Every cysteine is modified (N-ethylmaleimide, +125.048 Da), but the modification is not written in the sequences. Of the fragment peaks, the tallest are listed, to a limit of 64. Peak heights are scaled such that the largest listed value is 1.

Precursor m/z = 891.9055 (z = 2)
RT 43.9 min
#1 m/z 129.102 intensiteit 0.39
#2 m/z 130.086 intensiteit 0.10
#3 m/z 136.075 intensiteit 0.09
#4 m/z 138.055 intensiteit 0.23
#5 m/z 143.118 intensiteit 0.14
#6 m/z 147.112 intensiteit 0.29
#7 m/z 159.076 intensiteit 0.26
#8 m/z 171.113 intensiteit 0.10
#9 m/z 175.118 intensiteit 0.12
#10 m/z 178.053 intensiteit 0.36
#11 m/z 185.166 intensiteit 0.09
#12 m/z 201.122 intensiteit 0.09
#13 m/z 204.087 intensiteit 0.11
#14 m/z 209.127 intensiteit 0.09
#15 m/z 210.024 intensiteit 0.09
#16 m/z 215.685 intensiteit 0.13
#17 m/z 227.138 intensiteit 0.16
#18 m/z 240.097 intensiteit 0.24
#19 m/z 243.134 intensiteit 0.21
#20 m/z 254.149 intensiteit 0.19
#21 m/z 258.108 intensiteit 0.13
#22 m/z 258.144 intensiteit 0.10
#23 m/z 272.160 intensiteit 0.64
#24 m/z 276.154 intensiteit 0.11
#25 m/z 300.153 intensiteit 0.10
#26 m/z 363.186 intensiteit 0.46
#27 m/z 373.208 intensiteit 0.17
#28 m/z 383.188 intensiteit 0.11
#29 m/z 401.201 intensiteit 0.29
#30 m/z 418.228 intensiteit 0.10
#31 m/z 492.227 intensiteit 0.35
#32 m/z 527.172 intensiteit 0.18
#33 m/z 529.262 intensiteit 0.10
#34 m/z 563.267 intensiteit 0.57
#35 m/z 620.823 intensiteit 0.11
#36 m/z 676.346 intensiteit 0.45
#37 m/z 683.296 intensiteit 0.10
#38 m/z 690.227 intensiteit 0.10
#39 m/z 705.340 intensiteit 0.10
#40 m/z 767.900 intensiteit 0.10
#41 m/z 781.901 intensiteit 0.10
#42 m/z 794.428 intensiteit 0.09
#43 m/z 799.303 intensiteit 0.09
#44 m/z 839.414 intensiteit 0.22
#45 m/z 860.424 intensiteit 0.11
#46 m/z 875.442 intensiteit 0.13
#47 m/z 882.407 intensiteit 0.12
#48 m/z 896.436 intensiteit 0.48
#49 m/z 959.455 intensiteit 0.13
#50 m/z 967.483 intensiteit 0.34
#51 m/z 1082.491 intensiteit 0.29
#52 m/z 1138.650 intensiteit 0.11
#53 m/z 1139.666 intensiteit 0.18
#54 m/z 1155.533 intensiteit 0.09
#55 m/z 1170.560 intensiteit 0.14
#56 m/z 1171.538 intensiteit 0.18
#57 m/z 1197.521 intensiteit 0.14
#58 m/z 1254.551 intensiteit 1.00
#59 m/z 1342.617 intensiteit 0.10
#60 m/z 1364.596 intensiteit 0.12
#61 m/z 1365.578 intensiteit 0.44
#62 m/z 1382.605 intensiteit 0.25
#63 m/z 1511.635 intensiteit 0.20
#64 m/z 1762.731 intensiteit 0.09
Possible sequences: {"TGLEQGN[Deamidated]DAGYLAESEK": 0.99}
Backbone bonds with an ion: 15 of 16
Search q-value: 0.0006
From protein: Trifunctional enzyme subunit alpha, mitochondrial (Hadha, Q64428)
Taxon: Rattus norvegicus
Precursor neutral mass: 1781.796 Da
Residues whose order the peaks leave open: T1-G2
Peak labels: y1 +K 147.112 | y2 +E 276.154 | y3 +S 363.186 | y4 +E 492.227 | y5 +A 563.267 | y6 +L 676.346 | y7 +Y 839.414 | y8 +G 896.436 | y9 +A 967.483 | y10 +D 1082.491 | y11 +N[Deamidated] 1197.521 | y12 +G 1254.551 | y13 +Q 1382.605 | y14 +E 1511.635 | b2 +TG 159.076 | b3 +L 272.160 | b4 +E 401.201 | b5 +Q 529.262 | y1-H2O 129.102 | y1-NH3 130.086 | y2-H2O 258.144 | y13-H2O 1364.596 | y13-NH3 1365.578 | b3-H2O 254.149 | b4-H2O 383.188 | b7-H2O 683.296 | b8-NH3 799.303 | a4 373.208 | internal GL-CO 143.118 | internal GL 171.113 | internal EQ-H2O 240.097 | internal LE 243.134 | internal EQ 258.108 | internal GLE 300.153 | Imm-Y 136.075

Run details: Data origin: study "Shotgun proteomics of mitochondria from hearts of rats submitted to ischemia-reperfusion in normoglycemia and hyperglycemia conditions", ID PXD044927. The sample was obtained from Rattus norvegicus. Sample conditions: material: cardiac mitochondria; treatment: ex vivo ischemia-reperfusion; medium: hyperglycemic Krebs-Henseleit buffer. Proteolysis: trypsin. The mass spectrometer used for acquisition was Q Exactive HF.